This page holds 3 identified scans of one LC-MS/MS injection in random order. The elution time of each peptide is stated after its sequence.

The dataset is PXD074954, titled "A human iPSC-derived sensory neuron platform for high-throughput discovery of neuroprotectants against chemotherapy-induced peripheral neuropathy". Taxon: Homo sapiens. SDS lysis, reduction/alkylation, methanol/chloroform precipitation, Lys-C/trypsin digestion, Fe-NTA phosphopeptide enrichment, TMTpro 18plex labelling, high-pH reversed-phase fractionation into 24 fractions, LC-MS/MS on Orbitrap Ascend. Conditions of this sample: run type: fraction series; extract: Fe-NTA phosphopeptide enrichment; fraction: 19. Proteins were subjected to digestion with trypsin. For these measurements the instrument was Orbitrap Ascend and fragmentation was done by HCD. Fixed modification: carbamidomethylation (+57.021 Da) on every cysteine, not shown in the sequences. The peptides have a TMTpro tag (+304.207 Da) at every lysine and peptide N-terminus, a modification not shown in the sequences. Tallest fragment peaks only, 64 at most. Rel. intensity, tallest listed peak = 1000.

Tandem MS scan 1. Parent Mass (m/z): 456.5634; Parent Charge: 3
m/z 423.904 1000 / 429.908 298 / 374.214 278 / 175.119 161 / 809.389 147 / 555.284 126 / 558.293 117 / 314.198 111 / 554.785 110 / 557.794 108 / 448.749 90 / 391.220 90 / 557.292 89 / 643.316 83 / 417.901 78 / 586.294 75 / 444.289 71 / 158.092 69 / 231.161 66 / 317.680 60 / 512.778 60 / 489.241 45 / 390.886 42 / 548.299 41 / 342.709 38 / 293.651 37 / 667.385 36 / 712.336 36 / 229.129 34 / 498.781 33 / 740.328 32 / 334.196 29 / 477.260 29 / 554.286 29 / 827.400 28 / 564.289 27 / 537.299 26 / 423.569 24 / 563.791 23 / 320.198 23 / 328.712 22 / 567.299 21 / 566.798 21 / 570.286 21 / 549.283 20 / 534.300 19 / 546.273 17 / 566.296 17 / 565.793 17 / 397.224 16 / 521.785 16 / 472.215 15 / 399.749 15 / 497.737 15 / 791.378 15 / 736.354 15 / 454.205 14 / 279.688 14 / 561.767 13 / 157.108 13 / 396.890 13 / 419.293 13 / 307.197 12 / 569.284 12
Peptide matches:
  RPS(ph)GPDGAAR (99%)
Fragment annotation:
m/z 423.904 1000 precursor-H3PO4³⁺ / 429.908 298 unknown / 374.214 278 y4 / 175.119 161 y1 / 809.389 147 y9-H3PO4 / 555.284 126 unknown / 558.293 117 unknown / 314.198 111 b3-H3PO4²⁺ / 554.785 110 unknown / 557.794 108 unknown / 448.749 90 b6-H3PO4²⁺ / 391.220 90 unknown / 557.292 89 unknown / 643.316 83 y7 / 417.901 78 unknown / 586.294 75 y6 / 444.289 71 unknown / 158.092 69 y1-NH3 / 231.161 66 b1²⁺ / 317.680 60 unknown / 512.778 60 b8-H3PO4²⁺ / 489.241 45 y5 / 390.886 42 unknown / 548.299 41 b9-H3PO4²⁺ / 342.709 38 b4-H3PO4²⁺ / 293.651 37 y6²⁺ / 667.385 36 unknown / 712.336 36 y8-H3PO4 / 229.129 34 y2-NH3 / 498.781 33 unknown / 740.328 32 unknown / 334.196 29 unknown / 477.260 29 b7-H3PO4²⁺ / 554.286 29 unknown / 827.400 28 unknown / 564.289 27 unknown / 537.299 26 unknown / 423.569 24 unknown / 563.791 23 unknown / 320.198 23 unknown / 328.712 22 unknown / 567.299 21 unknown / 566.798 21 unknown / 570.286 21 unknown / 549.283 20 unknown / 534.300 19 unknown / 546.273 17 unknown / 566.296 17 unknown / 565.793 17 unknown / 397.224 16 unknown / 521.785 16 unknown / 472.215 15 y5-NH3 / 399.749 15 unknown / 497.737 15 b6²⁺ / 791.378 15 unknown / 736.354 15 unknown / 454.205 14 unknown / 279.688 14 b2²⁺ / 561.767 13 b8²⁺ / 157.108 13 y1-H2O / 396.890 13 unknown / 419.293 13 unknown / 307.197 12 unknown / 569.284 12 unknown
Retention time: 22.0 min

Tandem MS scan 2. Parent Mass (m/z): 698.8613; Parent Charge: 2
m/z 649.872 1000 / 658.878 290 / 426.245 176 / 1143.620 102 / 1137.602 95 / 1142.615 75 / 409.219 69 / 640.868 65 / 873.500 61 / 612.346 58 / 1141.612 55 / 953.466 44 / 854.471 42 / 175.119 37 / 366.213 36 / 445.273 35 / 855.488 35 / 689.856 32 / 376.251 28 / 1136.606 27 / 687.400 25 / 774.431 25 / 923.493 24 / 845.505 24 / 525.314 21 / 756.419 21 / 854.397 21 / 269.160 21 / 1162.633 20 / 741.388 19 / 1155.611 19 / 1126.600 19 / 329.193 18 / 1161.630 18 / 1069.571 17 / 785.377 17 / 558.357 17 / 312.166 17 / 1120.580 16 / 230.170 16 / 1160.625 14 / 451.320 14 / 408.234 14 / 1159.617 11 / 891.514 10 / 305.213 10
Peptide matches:
  AS(ph)LESVPPGR (99%)
Fragment annotation:
m/z 649.872 1000 precursor-H3PO4²⁺ / 658.878 290 unknown / 426.245 176 y4 / 1143.620 102 unknown / 1137.602 95 unknown / 1142.615 75 unknown / 409.219 69 y4-NH3 / 640.868 65 unknown / 873.500 61 b6-H3PO4 / 612.346 58 y6 / 1141.612 55 unknown / 953.466 44 b6-H2O / 854.471 42 y8 / 175.119 37 y1 / 366.213 36 unknown / 445.273 35 b2-H3PO4 / 855.488 35 unknown / 689.856 32 precursor-H2O²⁺ / 376.251 28 b1 / 1136.606 27 unknown / 687.400 25 b4-H3PO4 / 774.431 25 b5-H3PO4 / 923.493 24 y9-H3PO4 / 845.505 24 unknown / 525.314 21 y5 / 756.419 21 unknown / 854.397 21 b5-H2O / 269.160 21 unknown / 1162.633 20 unknown / 741.388 19 y7 / 1155.611 19 unknown / 1126.600 19 unknown / 329.193 18 y3 / 1161.630 18 unknown / 1069.571 17 unknown / 785.377 17 b4 / 558.357 17 b3-H3PO4 / 312.166 17 y3-NH3 / 1120.580 16 unknown / 230.170 16 unknown / 1160.625 14 unknown / 451.320 14 unknown / 408.234 14 y4-H2O / 1159.617 11 unknown / 891.514 10 unknown / 305.213 10 intact tag
Retention time: 37.9 min

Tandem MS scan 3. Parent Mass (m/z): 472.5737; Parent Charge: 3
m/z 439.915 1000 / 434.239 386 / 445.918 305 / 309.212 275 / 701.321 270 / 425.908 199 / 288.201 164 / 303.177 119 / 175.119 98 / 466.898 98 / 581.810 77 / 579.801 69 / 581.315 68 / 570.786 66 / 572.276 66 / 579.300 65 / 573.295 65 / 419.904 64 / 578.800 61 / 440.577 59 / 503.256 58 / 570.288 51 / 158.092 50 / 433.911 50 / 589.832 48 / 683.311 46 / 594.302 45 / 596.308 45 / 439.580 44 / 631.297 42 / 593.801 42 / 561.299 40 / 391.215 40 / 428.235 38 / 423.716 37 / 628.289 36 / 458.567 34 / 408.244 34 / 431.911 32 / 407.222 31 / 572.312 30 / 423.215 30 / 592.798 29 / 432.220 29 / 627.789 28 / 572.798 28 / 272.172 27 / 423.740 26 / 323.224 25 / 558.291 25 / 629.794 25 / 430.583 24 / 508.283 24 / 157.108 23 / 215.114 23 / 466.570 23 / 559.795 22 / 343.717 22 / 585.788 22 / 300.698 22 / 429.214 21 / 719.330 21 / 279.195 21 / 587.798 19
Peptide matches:
  RRES(ph)AEAGR (99%)
Fragment annotation:
m/z 439.915 1000 precursor-H3PO4³⁺ / 434.239 386 unknown / 445.918 305 unknown / 309.212 275 b2²⁺ / 701.321 270 y7-H3PO4 / 425.908 199 unknown / 288.201 164 unknown / 303.177 119 y3 / 175.119 98 y1 / 466.898 98 precursor-NH3³⁺ / 581.810 77 unknown / 579.801 69 unknown / 581.315 68 unknown / 570.786 66 unknown / 572.276 66 y6-H3PO4 / 579.300 65 unknown / 573.295 65 unknown / 419.904 64 unknown / 578.800 61 unknown / 440.577 59 unknown / 503.256 58 y5 / 570.288 51 unknown / 158.092 50 y1-NH3 / 433.911 50 unknown / 589.832 48 unknown / 683.311 46 unknown / 594.302 45 unknown / 596.308 45 unknown / 439.580 44 unknown / 631.297 42 unknown / 593.801 42 unknown / 561.299 40 unknown / 391.215 40 unknown / 428.235 38 unknown / 423.716 37 unknown / 628.289 36 unknown / 458.567 34 unknown / 408.244 34 b4-H3PO4²⁺ / 431.911 32 unknown / 407.222 31 unknown / 572.312 30 b8-H3PO4²⁺ / 423.215 30 unknown / 592.798 29 unknown / 432.220 29 y4 / 627.789 28 unknown / 572.798 28 unknown / 272.172 27 unknown / 423.740 26 unknown / 323.224 25 unknown / 558.291 25 unknown / 629.794 25 unknown / 430.583 24 unknown / 508.283 24 b6-H3PO4²⁺ / 157.108 23 y1-H2O / 215.114 23 y2-NH3 / 466.570 23 precursor-H2O³⁺ / 559.795 22 unknown / 343.717 22 unknown / 585.788 22 unknown / 300.698 22 b2-NH3²⁺ / 429.214 21 y8-H3PO4²⁺ / 719.330 21 unknown / 279.195 21 unknown / 587.798 19 unknown
Retention time: 15.7 min